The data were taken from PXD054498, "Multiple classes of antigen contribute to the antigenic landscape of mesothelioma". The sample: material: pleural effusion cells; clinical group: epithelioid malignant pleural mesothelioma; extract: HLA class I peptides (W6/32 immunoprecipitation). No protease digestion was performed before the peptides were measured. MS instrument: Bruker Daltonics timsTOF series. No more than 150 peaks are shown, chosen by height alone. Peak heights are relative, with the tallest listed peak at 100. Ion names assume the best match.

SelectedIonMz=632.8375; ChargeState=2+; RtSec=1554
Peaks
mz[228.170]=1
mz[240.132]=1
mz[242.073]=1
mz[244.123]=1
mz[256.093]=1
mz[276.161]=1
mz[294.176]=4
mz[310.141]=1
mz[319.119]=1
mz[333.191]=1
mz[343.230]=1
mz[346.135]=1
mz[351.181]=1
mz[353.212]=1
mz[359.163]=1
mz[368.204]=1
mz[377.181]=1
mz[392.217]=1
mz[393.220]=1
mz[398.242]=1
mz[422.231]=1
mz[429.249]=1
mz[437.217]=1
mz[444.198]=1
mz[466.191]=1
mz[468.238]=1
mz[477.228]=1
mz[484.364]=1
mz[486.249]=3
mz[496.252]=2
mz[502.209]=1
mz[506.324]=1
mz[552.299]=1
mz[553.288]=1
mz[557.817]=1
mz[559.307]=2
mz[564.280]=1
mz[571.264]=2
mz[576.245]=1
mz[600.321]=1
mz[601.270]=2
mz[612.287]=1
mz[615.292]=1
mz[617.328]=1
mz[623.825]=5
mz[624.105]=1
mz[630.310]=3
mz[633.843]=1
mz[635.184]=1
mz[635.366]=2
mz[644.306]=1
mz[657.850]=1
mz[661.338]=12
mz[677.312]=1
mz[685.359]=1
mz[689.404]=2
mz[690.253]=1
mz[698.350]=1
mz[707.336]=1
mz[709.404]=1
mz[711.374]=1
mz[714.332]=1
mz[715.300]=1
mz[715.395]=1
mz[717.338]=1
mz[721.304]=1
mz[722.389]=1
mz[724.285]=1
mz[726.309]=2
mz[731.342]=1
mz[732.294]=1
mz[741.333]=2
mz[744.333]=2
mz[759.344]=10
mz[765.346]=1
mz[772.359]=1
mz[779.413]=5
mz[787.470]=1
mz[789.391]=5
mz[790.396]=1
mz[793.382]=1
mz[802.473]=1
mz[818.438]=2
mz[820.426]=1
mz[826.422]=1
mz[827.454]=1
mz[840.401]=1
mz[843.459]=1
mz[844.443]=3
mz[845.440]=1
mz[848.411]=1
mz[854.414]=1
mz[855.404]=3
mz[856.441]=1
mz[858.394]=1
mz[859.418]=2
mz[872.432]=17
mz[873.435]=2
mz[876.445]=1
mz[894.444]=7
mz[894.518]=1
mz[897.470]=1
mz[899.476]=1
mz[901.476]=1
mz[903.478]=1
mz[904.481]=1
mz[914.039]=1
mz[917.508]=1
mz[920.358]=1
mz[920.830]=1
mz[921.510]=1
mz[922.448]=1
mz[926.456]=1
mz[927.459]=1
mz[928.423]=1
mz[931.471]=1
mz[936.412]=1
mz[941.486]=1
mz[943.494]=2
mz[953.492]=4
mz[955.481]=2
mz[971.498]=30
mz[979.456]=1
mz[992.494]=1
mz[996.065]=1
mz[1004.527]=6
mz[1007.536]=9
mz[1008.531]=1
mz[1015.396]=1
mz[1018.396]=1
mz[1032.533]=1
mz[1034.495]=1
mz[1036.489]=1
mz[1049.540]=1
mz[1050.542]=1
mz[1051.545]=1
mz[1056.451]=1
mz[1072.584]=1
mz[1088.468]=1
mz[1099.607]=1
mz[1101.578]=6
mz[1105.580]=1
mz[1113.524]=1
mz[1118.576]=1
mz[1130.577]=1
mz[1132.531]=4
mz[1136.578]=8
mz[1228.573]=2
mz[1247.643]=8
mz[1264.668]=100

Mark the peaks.
294.176 -> y2 +KF; 506.324 -> y4 +IV; 635.366 -> y5 +E; 722.389 -> y6 +S; 779.413 -> y7 +G; 894.444 -> y8 +D; 1007.536 -> y9 +I; 1136.578 -> y10 +E; 486.249 -> b4; 630.310 -> b6 +GS; 759.344 -> b7 +E; 872.432 -> b8 +I; 971.498 -> b9 +V; 1099.607 -> b10 +K; 876.445 -> y8-H2O; 1118.576 -> y10-H2O; 240.132 -> b2-H2O; 353.212 -> b3-H2O; 468.238 -> b4-H2O; 612.287 -> b6-H2O; 741.333 -> b7-H2O; 854.414 -> b8-H2O; 855.404 -> b8-NH3; 953.492 -> b9-H2O; 477.228 -> b9-H2O++; 343.230 -> a3; 731.342 -> a7; 844.443 -> a8; 943.494 -> a9; 623.825 -> precursor-H2O++; 1264.668 -> precursor; 845.440 -> a8 isotope; 873.435 -> b8 isotope; 1008.531 -> y9 isotope

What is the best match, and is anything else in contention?
KEIDGSEIVKF
Assignment confidence: confident, 99%
Other possibilities: none
Another precursor seems to contribute: SEFLQPNRQF/2 at m/z 633.31, with 564.280 -> y4; 661.338 -> y5; 789.391 -> y6; 1049.540 -> y8